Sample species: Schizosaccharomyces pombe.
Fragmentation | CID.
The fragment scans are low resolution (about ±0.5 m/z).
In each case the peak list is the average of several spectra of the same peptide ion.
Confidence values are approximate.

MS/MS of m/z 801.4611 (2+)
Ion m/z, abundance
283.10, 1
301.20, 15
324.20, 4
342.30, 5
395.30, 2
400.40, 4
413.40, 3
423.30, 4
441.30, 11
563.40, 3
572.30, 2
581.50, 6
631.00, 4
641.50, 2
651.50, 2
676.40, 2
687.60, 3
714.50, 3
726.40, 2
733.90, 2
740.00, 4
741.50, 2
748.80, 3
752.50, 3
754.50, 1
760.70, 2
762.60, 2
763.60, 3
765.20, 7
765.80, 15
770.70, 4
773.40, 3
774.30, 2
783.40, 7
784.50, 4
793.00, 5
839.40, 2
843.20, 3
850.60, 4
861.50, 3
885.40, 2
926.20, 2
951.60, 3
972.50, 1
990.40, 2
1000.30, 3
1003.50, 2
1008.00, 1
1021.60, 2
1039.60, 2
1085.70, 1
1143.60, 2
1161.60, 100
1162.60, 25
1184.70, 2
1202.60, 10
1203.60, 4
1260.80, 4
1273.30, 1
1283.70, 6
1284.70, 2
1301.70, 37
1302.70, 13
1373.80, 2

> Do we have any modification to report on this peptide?
No modification to report.

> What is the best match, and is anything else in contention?
EVLVPLTSSLYVPGK
Estimated confidence: 99%

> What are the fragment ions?
y3 at 301.20; b3-H2O at 324.20; b3 at 342.30; y4 at 400.40; a4 at 413.40; b4-H2O at 423.30; b4 at 441.30; y5 at 563.40; y11²⁺ at 581.50; y12²⁺ at 631.00; b6 at 651.50; y13²⁺ at 687.60; b7 at 752.50; y7 at 763.60; y8 at 850.60; y9 at 951.60; b10-H2O at 1021.60; b10 at 1039.60; y11 at 1161.60; y11 13C at 1162.60; b11-H2O at 1184.70; b11 at 1202.60; b11 13C at 1203.60; y12 at 1260.80; b12-H2O at 1283.70; b12-H2O 13C at 1284.70; b12 at 1301.70; b12 13C at 1302.70; y13 at 1373.80

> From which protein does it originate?
Probable prefoldin subunit 5 (bob1, O94307), residues 65 to 79.

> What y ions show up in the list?
y3, y4, y5, y7, y8, y9, y11, y12 and y13.

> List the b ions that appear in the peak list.
b3, b4, b6, b7, b10, b11 and b12.